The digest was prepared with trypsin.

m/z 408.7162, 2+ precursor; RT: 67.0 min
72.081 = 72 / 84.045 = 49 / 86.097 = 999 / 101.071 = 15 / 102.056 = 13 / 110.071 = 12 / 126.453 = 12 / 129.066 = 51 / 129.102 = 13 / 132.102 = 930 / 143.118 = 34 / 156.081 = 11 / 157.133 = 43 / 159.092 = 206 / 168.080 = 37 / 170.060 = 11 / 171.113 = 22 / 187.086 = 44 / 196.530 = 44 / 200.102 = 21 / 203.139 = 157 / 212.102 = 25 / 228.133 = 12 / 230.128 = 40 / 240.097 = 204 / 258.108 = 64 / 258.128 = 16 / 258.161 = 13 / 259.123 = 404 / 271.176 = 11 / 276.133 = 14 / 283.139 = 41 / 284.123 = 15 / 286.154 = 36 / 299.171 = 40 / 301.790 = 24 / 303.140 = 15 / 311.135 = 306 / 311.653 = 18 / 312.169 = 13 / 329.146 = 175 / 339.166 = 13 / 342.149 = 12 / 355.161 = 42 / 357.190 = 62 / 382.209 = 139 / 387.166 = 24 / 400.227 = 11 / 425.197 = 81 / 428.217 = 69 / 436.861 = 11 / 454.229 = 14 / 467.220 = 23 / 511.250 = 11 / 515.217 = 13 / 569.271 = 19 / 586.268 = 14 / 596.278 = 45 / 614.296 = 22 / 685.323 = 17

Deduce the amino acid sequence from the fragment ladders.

With m/z 408.7162 and charge 2+, the precursor has a neutral mass of 815.418 Da.

b series read N-terminus first; origin at a proton (1.007):
b2 258.108: +257.101 = possibly A + W, or C(+57.02) + P, or E + Q (order not shown)
b3 329.146: +71.038 = A
b4 428.217: +99.071 = V
b5 614.296: +186.079 = W
b6 685.323: +71.027 = A
Spacing between the final b ion and MH+ minus water: 113.09 = L/I

Result: {257.101}AVWAL, incomplete where a mass is shown. Any L could be I.

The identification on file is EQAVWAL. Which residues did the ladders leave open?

- EQ: calculated 257.101, observed 257.101
Total: 815.418 Da calculated, 815.418 Da from the precursor.

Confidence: 0.90
Fragment assignments: 132.102 [y_1]; 203.139 [y_2]; 258.108 [b_2]; 329.146 [b_3]; 428.217 [b_4]; 614.296 [b_5]; 685.323 [b_6]; 240.097 [b_2-H2O]; 311.135 [b_3-H2O]; 596.278 [b_5-H2O]; 102.056 [a_1]; 143.118 [internal-AV-CO]; 171.113 [internal-AV]; 200.102 [internal-QA]; 258.161 [internal-VW-CO]; 286.154 [internal-VW]; 299.171 [internal-QAV]; 357.190 [internal-AVW]; 72.081 [immonium V]; 84.045 [immonium E-H2O]; 86.097 [immonium L/I]; 101.071 [immonium Q]; 159.092 [immonium W]